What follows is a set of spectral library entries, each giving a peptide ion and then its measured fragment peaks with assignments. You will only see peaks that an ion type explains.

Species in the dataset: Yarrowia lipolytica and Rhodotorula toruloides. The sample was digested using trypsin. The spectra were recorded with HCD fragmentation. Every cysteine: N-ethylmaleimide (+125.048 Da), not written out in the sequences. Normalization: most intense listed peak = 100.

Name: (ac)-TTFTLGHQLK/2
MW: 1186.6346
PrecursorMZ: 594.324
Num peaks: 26
120.080 38 immonium F
147.112 19 y1
221.128 23 internal-TF-CO
227.102 53 b2-H2O
249.123 11 internal-TF
260.196 9 y2
374.171 17 b3-H2O
388.256 8 y3
392.181 19 b3
398.738 13 y7 2+
436.228 9 internal-LGHQ
472.272 25 y8 2+
475.219 24 b4-H2O
493.229 17 b4
513.789 14 y9-H2O 2+
522.795 45 y9 2+
525.315 19 y4
582.335 79 y5
585.319 28 p-H2O 2+
588.302 12 b5-H2O
695.419 53 y6
796.465 100 y7
928.448 14 b8
943.534 36 y8
1041.533 11 b9
1044.579 14 y9
Confidence: almost certain, 99%

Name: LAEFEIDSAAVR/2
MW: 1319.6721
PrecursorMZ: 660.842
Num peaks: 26
120.080 12 immonium F
157.132 36 a2
175.118 16 y1
185.127 56 b2
201.086 7 internal-AE
249.123 14 internal-EF-CO
259.107 6 internal-EF-H2O
274.188 7 y2
277.116 12 internal-EF
314.169 44 b3
345.226 9 y3
348.152 8 internal-AEF
416.261 9 y4
433.244 7 a4
461.241 6 b4
503.292 36 y5
562.284 5 a5
590.279 11 b5
618.319 79 y6
651.828 6 p-H2O 2+
731.404 83 y7
860.444 100 y8
1007.513 100 y9
1118.554 9 y10-H2O
1136.557 52 y10
1207.590 25 y11
Confidence: almost certain, 99%

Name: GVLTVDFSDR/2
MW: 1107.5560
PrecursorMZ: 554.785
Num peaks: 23
120.080 7 immonium F
129.101 31 a2
157.096 15 b2
173.127 5 internal-TV-CO
175.118 11 y1
187.143 9 internal-LT-CO
197.127 6 internal-LT-H2O
201.122 5 internal-TV
215.138 17 internal-LT
270.180 13 b3
353.217 12 b4-H2O
369.673 3 y6 2+
371.229 10 b4
377.177 6 y3
452.285 8 b5-H2O
467.734 14 y8-H2O 2+
476.741 8 y8 2+
524.245 25 y4
545.779 22 p-H2O 2+
639.273 66 y5
738.341 68 y6
839.388 100 y7
952.473 39 y8
Confidence: almost certain, 99%